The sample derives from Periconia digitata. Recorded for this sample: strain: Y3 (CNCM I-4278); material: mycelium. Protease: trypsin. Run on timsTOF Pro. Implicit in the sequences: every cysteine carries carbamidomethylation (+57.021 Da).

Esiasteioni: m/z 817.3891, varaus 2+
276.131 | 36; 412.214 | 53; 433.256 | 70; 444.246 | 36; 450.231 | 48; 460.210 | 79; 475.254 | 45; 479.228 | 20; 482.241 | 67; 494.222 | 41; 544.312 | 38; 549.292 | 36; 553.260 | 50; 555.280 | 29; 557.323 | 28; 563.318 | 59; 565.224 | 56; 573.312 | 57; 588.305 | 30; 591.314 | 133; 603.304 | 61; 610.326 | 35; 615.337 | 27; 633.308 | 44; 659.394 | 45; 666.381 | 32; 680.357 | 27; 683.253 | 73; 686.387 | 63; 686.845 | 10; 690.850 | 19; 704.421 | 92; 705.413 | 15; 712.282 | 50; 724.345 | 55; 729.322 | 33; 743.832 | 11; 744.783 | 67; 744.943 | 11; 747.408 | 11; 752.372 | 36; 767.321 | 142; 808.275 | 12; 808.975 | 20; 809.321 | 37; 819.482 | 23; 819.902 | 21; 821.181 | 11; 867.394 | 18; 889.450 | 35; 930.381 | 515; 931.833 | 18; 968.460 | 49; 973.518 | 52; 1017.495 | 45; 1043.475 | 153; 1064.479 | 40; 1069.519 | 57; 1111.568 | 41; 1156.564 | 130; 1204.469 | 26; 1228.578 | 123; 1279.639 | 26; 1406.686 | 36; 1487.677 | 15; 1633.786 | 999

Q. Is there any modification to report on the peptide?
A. Yep: oxidation on M14.

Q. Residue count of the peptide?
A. The peptide has 15 residues.

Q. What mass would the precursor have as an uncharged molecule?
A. The value is 1632.764 Da, the product of (m/z − 1.00728) and 2.

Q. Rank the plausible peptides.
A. TTGFALIYDSAEAM(ox)K - almost certain, 99%

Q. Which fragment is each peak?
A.
| m/z | ion |
|---|---|
| 460.21 | b5-H2O+ |
| 494.22 | y4+ |
| 563.32 | a6+ |
| 573.31 | b6-H2O+ |
| 591.31 | b6+ |
| 686.39 | b7-H2O+ |
| 767.32 | y7+ |
| 930.38 | y8+ |
| 1043.48 | y9+ |
| 1069.52 | b10+ |
| 1156.56 | y10+ |
| 1487.68 | b14+ |
| 1633.79 | precursor+ |

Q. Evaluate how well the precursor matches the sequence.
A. We calculate m/z 817.3925, so the error is -4.2 ppm.

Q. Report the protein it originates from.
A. 40S ribosomal protein S24 (PDIGIT_LOCUS7551, A0A9W4XN15), residues 70 to 84.

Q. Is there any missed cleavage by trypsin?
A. Zero.